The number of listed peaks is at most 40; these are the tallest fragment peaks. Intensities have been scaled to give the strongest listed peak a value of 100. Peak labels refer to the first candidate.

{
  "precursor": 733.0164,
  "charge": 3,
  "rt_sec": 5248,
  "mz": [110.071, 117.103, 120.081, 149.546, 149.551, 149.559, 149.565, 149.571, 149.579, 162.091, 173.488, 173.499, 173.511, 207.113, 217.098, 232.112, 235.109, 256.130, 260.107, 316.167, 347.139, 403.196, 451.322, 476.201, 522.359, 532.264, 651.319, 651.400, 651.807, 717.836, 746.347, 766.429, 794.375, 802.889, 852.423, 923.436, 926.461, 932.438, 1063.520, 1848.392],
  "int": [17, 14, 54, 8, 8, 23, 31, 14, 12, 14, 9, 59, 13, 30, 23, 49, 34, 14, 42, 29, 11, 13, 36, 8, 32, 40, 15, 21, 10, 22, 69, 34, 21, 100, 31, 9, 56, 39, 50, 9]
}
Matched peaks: 451.322 y(1), 522.359 y(2), 651.400 y(3), 766.429 y(4), 926.461 y(5), 1063.520 y(6), 532.264 y(6)^2+, 717.836 y(9)^2+, 746.347 y(10)^2+, 802.889 y(11)^2+, 852.423 y(12)^2+, 932.438 y(13)^2+, 235.109 b(2), 651.319 y(8)-18^2+, 651.807 y(8)-17^2+, 794.375 y(11)-17^2+, 923.436 y(13)-18^2+, 217.098 b(2)-18, 316.167 b(3)-18, 476.201 b(4)-18, 207.113 a(2), 232.112 internal VC(cam)-28, 260.107 internal VC(cam), 347.139 internal SVC(cam), 110.071 imm. H, 120.081 imm. F
Hits:
#1 FSVC(cam)VLGDQQHC(cam)DEAK(tmtpro) (confidence 99%)
Mods: carbamidomethylation on C4, carbamidomethylation on C12 and a TMTpro tag on K16 | Chemical formula: C86[13C]7H146N24[15N]2O31S2 | Precursor error: +0.4 ppm | Share of listed intensity explained: 78% | Bond coverage: 12 of 15 | From protein: Ribosomal protein (Rpl10a, Q5XJF6) | Measured neutral mass: 2196.027 Da | Order not fixed by the main ion series: F1-S2, D8-Q10

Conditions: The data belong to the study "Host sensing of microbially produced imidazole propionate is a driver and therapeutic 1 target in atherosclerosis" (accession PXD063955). Biological source: Mus musculus. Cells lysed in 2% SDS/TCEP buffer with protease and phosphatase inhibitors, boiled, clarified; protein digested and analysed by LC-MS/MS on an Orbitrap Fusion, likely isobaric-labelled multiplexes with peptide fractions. Digestion was done with trypsin. Peptides were fragmented with HCD and the spectra were recorded on Orbitrap Fusion.